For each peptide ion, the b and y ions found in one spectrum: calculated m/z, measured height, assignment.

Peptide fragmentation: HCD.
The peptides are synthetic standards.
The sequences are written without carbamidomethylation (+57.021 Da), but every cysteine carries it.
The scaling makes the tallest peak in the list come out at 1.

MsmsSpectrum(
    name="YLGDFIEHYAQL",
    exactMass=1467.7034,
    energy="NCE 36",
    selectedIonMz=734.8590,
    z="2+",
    mzs=[132.102, 260.160, 277.155, 334.176, 449.203, 568.275, 596.271, 631.320, 760.362, 975.457, 1020.515, 1138.520, 1192.563, 1209.557, 1305.647],
    intensities=[0.26, 0.21, 1.00, 0.15, 0.24, 0.16, 0.15, 0.71, 0.27, 0.43, 0.13, 0.16, 0.44, 0.09, 0.07],
    assignment=["y1", "y2", "b2", "b3", "b4", "y9++", "b5", "y5", "y6", "b8", "y8", "b9", "y10", "b10", "y11"]
)

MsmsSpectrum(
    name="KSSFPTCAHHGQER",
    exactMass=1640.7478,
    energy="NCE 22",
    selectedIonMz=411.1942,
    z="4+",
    mzs=[175.119, 216.134, 274.147, 303.166, 313.654, 324.671, 332.147, 382.183, 398.181, 417.702, 432.220, 447.204, 450.235, 489.242, 497.717, 505.225, 547.287, 548.241, 596.767, 626.300, 648.335, 670.302],
    intensities=[0.05, 0.04, 0.04, 0.07, 0.14, 0.03, 0.08, 0.12, 0.60, 0.27, 0.08, 0.03, 0.52, 0.15, 1.00, 0.04, 0.04, 0.53, 0.40, 0.08, 0.04, 0.03],
    assignment=["y1", "b2", "b5++", "b3", "y5++", "b6++", "y8+++", "y6++", "y10+++", "y7++", "y3", "y11+++", "b4", "y4", "y8++", "y13+++", "b5", "y9++", "y10++", "y5", "b6", "y11++"]
)

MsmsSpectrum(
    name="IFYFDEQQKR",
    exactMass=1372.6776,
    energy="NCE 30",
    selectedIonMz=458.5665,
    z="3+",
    mzs=[175.119, 261.160, 303.214, 344.690, 402.204, 431.272, 475.738, 557.270, 559.331, 630.804, 688.374, 803.401, 950.469, 1113.532],
    intensities=[0.14, 0.18, 0.05, 0.09, 0.22, 0.09, 0.70, 1.00, 0.15, 0.42, 0.23, 0.69, 0.42, 0.03],
    assignment=["y1", "b2", "y2", "y5++", "y6++", "y3", "y7++", "y8++", "y4", "y9++", "y5", "y6", "y7", "y8"]
)

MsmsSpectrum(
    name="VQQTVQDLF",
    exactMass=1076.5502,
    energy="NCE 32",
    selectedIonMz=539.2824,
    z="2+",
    mzs=[166.086, 228.134, 279.170, 356.193, 457.241, 556.309, 684.367, 799.394],
    intensities=[1.00, 0.24, 0.21, 0.15, 0.26, 0.21, 0.05, 0.29],
    assignment=["y1", "b2", "y2", "b3", "b4", "b5", "b6", "b7"]
)

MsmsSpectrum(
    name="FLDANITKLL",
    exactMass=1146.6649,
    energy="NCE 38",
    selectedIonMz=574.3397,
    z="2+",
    mzs=[132.102, 245.186, 261.160, 373.281, 376.187, 447.224, 474.329, 561.267, 587.413, 674.351, 701.456, 772.493, 887.520, 1000.604, 1016.578],
    intensities=[0.36, 0.49, 0.94, 0.97, 1.00, 0.13, 0.77, 0.24, 0.15, 0.15, 0.14, 0.18, 0.40, 0.08, 0.03],
    assignment=["y1", "y2", "b2", "y3", "b3", "b4", "y4", "b5", "y5", "b6", "y6", "y7", "y8", "y9", "b9"]
)

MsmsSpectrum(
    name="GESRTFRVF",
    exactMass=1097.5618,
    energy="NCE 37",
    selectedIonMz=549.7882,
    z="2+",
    mzs=[166.086, 187.071, 265.155, 274.103, 339.664, 413.240, 417.714, 421.256, 430.204, 456.756, 467.249, 531.252, 568.324, 669.372, 678.321],
    intensities=[0.24, 0.26, 0.07, 0.03, 0.02, 0.02, 0.41, 0.09, 0.07, 1.00, 0.06, 0.04, 0.16, 0.42, 0.09],
    assignment=["y1", "b2", "y2", "b3", "b6++", "y6++", "b7++", "y3", "b4", "y7++", "b8++", "b5", "y4", "y5", "b6"]
)

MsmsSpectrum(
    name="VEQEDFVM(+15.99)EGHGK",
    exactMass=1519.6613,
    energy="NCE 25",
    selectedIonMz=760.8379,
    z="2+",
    mzs=[204.134, 229.118, 341.193, 357.177, 398.215, 486.219, 527.257, 601.246, 646.782, 674.293, 711.304, 748.315, 773.361, 847.383, 920.429, 1035.456, 1164.499, 1292.558, 1317.542],
    intensities=[0.19, 0.31, 0.06, 0.25, 0.19, 0.12, 0.19, 0.19, 1.00, 0.44, 0.44, 0.12, 0.38, 0.12, 0.31, 0.50, 0.38, 0.19, 0.06],
    assignment=["y2", "b2", "y3", "b3", "y4", "b4", "y5", "b5", "y11++", "y6", "y12++", "b6", "y7", "b7", "y8", "y9", "y10", "y11", "b11"]
)